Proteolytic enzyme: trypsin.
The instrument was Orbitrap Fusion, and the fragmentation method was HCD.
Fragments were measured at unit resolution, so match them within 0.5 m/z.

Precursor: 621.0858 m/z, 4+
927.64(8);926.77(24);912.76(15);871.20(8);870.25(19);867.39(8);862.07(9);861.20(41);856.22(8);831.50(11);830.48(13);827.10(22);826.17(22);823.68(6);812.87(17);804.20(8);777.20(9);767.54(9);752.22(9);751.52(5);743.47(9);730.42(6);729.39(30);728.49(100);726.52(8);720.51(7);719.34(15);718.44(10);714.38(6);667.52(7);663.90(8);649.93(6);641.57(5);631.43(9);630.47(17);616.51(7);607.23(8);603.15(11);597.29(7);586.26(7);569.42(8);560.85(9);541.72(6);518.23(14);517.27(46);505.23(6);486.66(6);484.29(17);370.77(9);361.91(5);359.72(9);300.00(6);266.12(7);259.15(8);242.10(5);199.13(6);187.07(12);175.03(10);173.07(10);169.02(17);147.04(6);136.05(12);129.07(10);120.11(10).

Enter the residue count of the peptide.
It contains 22 residues.

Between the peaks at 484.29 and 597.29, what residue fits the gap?
Subtraction gives 113.00, which matches the residue mass of leucine or isoleucine (L/I) (113.08).

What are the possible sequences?
RVPMIESEDRIEPVSILPAMAK
Estimated probability: 99%

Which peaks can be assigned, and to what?
147.04 [y1] | 517.27 [y5] | 259.15 [y5²⁺] | 630.47 [y6] | 743.47 [y7] | 830.48 [y8] | 484.29 [b4] | 597.29 [b5] | 663.90 [b11²⁺] | 728.49 [b12²⁺] | 777.20 [b13²⁺] | 926.77 [b16²⁺] | 719.34 [b12-H2O²⁺] | 861.20 [b15-H2O²⁺] | 569.42 [y11-H2O²⁺ or a5] | 870.25 [b15²⁺ or y16-NH3²⁺] | 518.23 [y5 iso1] | 631.43 [y6 iso1]

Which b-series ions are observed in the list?
b4, b5, b11, b12, b13 and b16.